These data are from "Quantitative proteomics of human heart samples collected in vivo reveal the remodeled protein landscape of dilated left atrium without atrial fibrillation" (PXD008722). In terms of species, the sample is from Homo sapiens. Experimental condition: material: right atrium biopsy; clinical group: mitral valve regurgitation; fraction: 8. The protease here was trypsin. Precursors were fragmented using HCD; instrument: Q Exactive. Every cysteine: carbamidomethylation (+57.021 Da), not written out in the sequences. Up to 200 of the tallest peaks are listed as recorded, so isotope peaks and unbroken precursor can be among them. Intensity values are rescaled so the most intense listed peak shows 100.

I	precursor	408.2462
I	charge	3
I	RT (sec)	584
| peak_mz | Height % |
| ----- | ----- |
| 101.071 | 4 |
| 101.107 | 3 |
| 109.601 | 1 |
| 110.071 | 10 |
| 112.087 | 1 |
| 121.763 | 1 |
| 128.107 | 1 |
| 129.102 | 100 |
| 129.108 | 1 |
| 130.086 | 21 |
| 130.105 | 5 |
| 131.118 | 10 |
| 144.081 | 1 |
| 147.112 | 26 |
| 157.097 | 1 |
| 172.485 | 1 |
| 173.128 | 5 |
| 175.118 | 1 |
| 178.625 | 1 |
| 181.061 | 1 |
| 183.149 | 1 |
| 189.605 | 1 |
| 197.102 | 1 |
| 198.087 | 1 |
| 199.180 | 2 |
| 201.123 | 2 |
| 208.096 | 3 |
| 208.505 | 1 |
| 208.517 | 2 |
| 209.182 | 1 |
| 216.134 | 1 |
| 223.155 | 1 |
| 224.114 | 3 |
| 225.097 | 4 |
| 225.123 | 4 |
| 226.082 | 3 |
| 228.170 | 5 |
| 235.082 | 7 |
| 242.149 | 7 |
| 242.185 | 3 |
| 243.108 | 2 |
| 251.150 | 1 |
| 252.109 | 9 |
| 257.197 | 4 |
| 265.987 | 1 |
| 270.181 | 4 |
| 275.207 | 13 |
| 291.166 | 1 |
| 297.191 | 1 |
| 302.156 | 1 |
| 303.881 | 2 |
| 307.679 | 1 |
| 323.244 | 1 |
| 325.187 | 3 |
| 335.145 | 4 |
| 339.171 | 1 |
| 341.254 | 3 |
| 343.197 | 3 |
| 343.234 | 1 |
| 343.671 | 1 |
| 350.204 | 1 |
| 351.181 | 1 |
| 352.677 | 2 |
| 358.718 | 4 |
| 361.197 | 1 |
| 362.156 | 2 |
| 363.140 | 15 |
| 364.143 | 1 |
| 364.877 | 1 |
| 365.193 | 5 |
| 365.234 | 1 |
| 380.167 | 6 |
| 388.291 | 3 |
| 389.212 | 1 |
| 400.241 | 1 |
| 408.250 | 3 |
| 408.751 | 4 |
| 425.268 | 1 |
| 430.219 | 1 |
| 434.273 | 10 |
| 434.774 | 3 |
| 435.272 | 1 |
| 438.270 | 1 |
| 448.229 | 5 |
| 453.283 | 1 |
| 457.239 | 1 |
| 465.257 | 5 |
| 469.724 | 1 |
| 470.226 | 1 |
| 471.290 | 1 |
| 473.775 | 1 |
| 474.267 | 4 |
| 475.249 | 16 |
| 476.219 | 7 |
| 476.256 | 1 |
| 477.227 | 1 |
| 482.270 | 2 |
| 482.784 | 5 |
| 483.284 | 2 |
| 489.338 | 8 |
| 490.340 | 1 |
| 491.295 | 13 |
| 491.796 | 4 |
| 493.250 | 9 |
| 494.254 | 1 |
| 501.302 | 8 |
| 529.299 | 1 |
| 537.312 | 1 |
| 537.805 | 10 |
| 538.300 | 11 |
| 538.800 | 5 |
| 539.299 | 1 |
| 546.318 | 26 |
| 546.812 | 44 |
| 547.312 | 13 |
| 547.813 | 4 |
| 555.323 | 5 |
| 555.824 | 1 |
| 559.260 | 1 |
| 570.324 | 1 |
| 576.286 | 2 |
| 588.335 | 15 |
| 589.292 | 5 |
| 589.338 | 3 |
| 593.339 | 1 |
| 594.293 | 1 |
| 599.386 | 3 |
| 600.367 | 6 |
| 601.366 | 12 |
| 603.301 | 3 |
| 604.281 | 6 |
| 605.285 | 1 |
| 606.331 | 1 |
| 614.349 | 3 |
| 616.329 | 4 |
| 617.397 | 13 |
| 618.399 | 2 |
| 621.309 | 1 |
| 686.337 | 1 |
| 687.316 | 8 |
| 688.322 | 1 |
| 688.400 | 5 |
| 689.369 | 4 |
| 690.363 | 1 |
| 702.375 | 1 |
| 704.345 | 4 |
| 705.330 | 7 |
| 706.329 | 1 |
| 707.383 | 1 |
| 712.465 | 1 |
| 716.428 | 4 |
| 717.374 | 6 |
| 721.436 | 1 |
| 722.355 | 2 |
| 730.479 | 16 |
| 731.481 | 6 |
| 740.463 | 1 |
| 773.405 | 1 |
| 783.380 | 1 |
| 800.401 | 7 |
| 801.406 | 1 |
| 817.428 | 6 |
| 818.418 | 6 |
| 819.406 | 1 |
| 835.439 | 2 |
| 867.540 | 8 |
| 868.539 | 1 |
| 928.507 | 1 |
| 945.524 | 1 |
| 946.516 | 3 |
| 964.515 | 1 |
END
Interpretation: IQNHIQTLKK (99%)
Calculated monoisotopic mass: 1221.7194 Da; Error: -2.1 ppm; Share of listed intensity explained: 61%; Bonds covered: 9 of 9; Species: Homo sapiens
Peak identities:
imm(Q)	101.071
imm(K)	101.107
imm(H)	110.071
y1-H2O	129.102
y1-NH3	130.086
y1-H2O isotope	130.105
y1	147.112
internal HI-CO	223.155
internal NH-CO	224.114
b2-NH3	225.123
b2	242.149
internal LK	242.185
internal QN	243.108
internal HI	251.150
internal NH	252.109
y2-H2O	257.197
y2	275.207
internal IQT-H2O	325.187
internal IQT	343.197
internal TLK	343.234
internal NHI	365.193
internal QNH	380.167
y3	388.291
y7-H2O++	425.268
y7++	434.273
y7++ isotope	434.774
y7++ 2nd isotope	435.272
a4	465.257
internal QTLK	471.290
b4-NH3	476.219
b4-NH3 isotope	477.227
y8-NH3++	482.784
y8-NH3++ isotope	483.284
y4	489.338
y4 isotope	490.340
y8++	491.295
y8++ isotope	491.796
b4	493.250
b4 isotope	494.254
y9-H2O++	546.318
y9-NH3++	546.812
y9-NH3++ isotope	547.312
y9-NH3++ 2nd isotope	547.813
y9++	555.323
y9++ isotope	555.824
y5-H2O	599.386
y5-NH3	600.367
b5	606.331
y5	617.397
y5 isotope	618.399
y6-H2O	712.465
y6	730.479
y6 isotope	731.481
b7-H2O	817.428
b7-NH3	818.418
b7	835.439
y7	867.540
y7 isotope	868.539